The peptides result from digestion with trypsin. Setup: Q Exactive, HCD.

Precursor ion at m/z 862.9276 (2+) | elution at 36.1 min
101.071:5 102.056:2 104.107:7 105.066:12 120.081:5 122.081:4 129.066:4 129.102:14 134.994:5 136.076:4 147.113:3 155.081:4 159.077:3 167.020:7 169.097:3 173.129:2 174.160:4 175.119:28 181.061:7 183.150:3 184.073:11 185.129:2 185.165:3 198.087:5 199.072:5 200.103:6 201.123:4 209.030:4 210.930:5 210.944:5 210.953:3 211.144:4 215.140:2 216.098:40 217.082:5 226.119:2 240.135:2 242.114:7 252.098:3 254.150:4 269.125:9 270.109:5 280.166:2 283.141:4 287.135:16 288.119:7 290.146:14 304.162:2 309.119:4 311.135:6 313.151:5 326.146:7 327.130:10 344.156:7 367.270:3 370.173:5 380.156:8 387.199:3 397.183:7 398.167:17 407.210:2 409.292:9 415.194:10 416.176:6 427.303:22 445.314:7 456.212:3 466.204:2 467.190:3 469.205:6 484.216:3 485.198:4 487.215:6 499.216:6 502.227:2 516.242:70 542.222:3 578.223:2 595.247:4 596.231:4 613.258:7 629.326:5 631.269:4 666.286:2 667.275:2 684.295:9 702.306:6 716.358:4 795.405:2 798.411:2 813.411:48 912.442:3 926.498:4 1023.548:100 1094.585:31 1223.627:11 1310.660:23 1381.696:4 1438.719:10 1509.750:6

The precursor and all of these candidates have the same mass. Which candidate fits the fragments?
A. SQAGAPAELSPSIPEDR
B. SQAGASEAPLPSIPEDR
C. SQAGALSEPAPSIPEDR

B
Matched b and y ions: 15 for A, 22 for B and 15 for C.

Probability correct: 99%
Interpreted peaks: 1023.548 = y9, 516.242 = y4, 813.411 = y7, 216.098 = b2, 1094.585 = y10, 175.119 = y1, 1310.660 = y12, 398.167 = b5-NH3, 287.135 = b3, 290.146 = y2, 1223.627 = y11, 327.130 = b4-NH3, 1438.719 = y14, 415.194 = b5, 684.295 = b8-H2O, 269.125 = b3-H2O, 397.183 = b5-H2O, 344.156 = b4, 326.146 = b4-H2O, 613.258 = b7-H2O, 288.119 = internal ASE, 1509.750 = y15, 702.306 = b8, 200.103 = internal QA, 499.216 = y4-NH3, 629.326 = y5, 101.071 = imm Q, 198.087 = b2-H2O, 199.072 = b2-NH3, 270.109 = b3-NH3, 217.082 = internal SE, 1381.696 = y13, 926.498 = y8, 716.358 = y6, 201.123 = internal SI, 129.066 = internal AG, 211.144 = internal PL, 485.198 = b6-NH3, 631.269 = b7, 159.077 = internal AS, 387.199 = a5, 169.097 = internal AP, 183.150 = internal PL-CO, 484.216 = b6-H2O, 912.442 = b10, 102.056 = imm E, 502.227 = b6, 795.405 = y7-H2O, 173.129 = internal SI-CO